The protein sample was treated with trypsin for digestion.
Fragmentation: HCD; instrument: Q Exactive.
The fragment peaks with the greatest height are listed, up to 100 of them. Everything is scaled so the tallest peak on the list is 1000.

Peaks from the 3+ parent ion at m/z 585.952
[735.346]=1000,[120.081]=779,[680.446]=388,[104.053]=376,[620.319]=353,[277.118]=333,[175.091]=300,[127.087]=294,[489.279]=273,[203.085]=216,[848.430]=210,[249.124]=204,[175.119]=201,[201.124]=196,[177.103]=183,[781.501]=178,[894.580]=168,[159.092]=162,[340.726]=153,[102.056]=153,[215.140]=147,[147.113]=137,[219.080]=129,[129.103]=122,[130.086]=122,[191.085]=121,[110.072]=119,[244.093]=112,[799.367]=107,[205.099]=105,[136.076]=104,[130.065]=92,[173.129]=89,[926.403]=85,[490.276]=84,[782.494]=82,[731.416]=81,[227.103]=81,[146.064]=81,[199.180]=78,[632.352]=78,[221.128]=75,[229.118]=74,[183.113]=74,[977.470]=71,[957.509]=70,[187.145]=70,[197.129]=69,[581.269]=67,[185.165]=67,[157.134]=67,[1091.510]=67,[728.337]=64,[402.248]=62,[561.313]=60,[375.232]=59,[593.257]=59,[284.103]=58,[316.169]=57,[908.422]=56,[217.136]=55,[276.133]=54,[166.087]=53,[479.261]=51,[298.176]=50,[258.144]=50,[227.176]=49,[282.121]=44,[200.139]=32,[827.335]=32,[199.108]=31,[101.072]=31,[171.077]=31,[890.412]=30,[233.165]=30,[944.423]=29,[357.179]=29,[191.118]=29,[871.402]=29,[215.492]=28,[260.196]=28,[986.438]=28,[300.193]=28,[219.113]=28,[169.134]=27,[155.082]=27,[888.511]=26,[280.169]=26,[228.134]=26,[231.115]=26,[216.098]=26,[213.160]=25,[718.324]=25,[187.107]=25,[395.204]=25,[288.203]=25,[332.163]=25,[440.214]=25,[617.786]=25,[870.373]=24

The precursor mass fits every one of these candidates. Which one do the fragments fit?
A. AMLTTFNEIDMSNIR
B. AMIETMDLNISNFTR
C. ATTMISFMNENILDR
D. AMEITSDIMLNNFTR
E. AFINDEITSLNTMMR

Final answer: A, AMLTTFNEIDMSNIR. Ion matches (b and y): 12 for A, 3 for B, 1 for C, 2 for D and 2 for E.

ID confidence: 99%
Peaks accounted for: y1 +R 175.119, y2 +I 288.203, y3 +N 402.248, y4 +S 489.279, y5 +M 620.319, y6 +D 735.346, y7 +I 848.430, y8 +E 977.470, y9 +N 1091.510, b2 +AM 203.085, b3 +L 316.169, b8 908.422, y6-NH3 718.324, b8-H2O 890.412, a2 175.091, internal NEI 357.179, imm. E 102.056, imm. M 104.053, imm. F 120.081